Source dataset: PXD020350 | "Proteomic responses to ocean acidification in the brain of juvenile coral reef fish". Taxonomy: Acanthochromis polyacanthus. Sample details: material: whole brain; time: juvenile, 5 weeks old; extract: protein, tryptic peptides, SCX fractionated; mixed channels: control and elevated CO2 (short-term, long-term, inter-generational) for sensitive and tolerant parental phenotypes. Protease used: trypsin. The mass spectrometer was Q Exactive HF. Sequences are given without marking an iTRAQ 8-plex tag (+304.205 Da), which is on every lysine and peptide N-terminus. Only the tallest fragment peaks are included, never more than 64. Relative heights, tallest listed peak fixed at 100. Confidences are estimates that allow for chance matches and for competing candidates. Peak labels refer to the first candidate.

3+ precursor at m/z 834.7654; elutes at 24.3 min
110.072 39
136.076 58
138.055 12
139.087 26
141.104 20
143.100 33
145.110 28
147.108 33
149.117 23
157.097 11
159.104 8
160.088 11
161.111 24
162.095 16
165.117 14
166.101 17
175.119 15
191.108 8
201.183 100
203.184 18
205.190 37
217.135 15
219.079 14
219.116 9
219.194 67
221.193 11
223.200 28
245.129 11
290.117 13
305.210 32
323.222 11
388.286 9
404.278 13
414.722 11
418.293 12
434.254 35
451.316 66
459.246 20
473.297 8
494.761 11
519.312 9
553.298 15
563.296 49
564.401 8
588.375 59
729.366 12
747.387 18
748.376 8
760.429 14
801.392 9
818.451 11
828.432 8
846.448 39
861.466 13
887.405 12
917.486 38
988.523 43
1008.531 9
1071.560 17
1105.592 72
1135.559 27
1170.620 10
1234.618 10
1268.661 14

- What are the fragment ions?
  451.316 is y1 +K, 588.375 is y2 +H, 760.429 is y4 +GD, 861.466 is y5 +T, 1008.531 is y6 +F, 1105.592 is y7 +P, 553.298 is y7(2+), 1268.661 is y8 +Y, 434.254 is b1 +E, 563.296 is b2 +E, 747.387 is b4 +PS, 846.448 is b5 +V, 917.486 is b6 +A, 988.523 is b7 +A, 1135.559 is b8 +M(ox), 1234.618 is b9 +V, 729.366 is b4-H2O, 828.432 is b5-H2O, 1071.560 is b8-CH4SO, 1170.620 is b9-CH4SO, 818.451 is a5, 217.135 is int PF-CO, 219.079 is int AM(ox), 245.129 is int PF, 290.117 is int AAM(ox), 110.072 is imm(H), 136.076 is imm(Y), 305.210 is intact tag

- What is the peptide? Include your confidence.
  EEPSVAAM(ox)VYPFTGDHK 0.99